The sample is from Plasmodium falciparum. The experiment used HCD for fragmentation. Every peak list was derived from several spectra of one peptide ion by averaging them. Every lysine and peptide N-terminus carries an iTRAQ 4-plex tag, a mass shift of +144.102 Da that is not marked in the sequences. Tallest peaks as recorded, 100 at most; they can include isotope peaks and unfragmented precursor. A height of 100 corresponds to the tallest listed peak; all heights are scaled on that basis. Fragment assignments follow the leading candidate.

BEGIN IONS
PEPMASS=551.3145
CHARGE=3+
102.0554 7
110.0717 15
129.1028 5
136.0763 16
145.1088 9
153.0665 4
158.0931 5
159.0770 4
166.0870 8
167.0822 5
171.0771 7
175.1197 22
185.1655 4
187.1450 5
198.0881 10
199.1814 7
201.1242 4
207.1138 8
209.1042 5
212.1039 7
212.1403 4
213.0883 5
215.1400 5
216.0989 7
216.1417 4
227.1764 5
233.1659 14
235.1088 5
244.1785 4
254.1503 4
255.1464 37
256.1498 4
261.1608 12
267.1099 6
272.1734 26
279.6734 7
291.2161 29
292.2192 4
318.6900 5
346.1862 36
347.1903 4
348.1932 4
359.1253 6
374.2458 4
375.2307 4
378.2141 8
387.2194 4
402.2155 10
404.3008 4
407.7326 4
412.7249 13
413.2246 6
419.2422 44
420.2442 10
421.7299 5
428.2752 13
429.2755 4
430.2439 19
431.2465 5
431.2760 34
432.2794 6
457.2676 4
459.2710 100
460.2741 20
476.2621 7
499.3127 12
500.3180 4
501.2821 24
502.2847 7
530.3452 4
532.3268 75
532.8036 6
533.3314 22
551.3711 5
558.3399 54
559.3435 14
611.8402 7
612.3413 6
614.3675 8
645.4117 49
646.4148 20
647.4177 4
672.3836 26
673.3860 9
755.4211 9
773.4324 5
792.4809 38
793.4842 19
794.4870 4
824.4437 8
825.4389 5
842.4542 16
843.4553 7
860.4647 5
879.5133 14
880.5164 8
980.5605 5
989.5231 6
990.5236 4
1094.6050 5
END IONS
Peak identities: 145.11 = intact tag; 158.09 = y1-NH3; 175.12 = y1; 198.09 = internal-NT-H2O; 199.18 = internal-LL-CO; 207.11 = internal-SF-CO; 216.10 = internal-NT; 227.18 = internal-LL; 233.17 = internal-FL-CO; 235.11 = internal-SF; 255.15 = y2-NH3; 256.15 = y2-NH3 isotope; 261.16 = internal-FL; 272.17 = y2; 346.19 = b2; 347.19 = b2 isotope; 348.19 = internal-SFL; 374.25 = internal-FLL; 402.22 = y3-NH3; 419.24 = y3; 420.24 = y3 isotope; 431.28 = a3; 432.28 = a3 isotope; 459.27 = b3; 460.27 = b3 isotope; 530.35 = a4; 532.33 = y4; 533.33 = y4 isotope; 558.34 = b4; 559.34 = b4 isotope; 645.41 = y5; 646.41 = y5 isotope; 647.42 = y5 2nd isotope; 672.38 = b5; 673.39 = b5 isotope; 755.42 = b6-H2O; 773.43 = b6; 792.48 = y6; 793.48 = y6 isotope; 794.49 = y6 2nd isotope; 842.45 = b7-H2O; 843.46 = b7-H2O isotope; 860.46 = b7; 879.51 = y7; 880.52 = y7 isotope; 980.56 = y8; 989.52 = b8-H2O; 990.52 = b8-H2O isotope; 1094.61 = y9
Top candidate: SNIVNTSFLLFPR
Confidence in the match: 99%
Cleavages seen: 11 of 12; Order taken from the database: S1-N2